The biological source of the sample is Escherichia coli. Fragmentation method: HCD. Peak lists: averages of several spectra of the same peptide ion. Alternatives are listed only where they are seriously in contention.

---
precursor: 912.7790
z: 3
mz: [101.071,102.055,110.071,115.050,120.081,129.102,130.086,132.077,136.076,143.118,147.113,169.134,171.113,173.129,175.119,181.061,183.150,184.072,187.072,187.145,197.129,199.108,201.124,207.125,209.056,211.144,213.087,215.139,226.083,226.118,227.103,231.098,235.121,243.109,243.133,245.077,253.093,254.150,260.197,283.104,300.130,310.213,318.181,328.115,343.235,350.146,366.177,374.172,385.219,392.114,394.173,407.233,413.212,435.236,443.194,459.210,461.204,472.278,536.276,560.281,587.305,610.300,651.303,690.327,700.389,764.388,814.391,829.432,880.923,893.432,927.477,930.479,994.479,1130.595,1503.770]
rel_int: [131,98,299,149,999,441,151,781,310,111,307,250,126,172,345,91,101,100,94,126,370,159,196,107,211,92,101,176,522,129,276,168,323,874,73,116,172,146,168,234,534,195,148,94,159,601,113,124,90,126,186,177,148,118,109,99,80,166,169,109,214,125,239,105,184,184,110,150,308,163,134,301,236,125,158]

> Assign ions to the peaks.
120.081 -> immonium F, 243.109 -> b2, 350.146 -> int. PHD, 300.130 -> b3, 226.083 -> b2-NH3, 129.102 -> y1-H2O, 147.113 -> y1, 930.479 -> y8-CH4SO, 110.071 -> immonium H, 651.303 -> y5, 994.479 -> y8, 283.104 -> b3-NH3, 587.305 -> y5-CH4SO, 764.388 -> y6, 700.389 -> y6-CH4SO, 407.233 -> y3, 536.276 -> y4, 260.197 -> y2, 472.278 -> y4-CH4SO, 893.432 -> y7, 343.235 -> y3-CH4SO, 1503.770 -> y13-CH4SO, 130.086 -> y1-NH3, 829.432 -> y7-CH4SO, 413.212 -> b4, 318.181 -> int. GLF, 101.071 -> immonium Q, 392.114 -> int. DEM[Oxidation], 1130.595 -> y10-CH4SO, 374.172 -> int. PEF, 366.177 -> int. HDL, 560.281 -> b5, 690.327 -> b6-NH3, 459.210 -> int. TEID, 102.055 -> immonium E, 385.219 -> a4, 461.204 -> int. PEFS

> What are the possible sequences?
NQGLFFPHDLPEFSLTEIDEM[Oxidation]LK
Reliability: 0.99

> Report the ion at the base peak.
The peak at m/z 120.081 comes from immonium F, that is, the immonium ion of phenylalanine.

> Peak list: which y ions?
y1, y2, y3, y4, y5, y6, y7 and y8.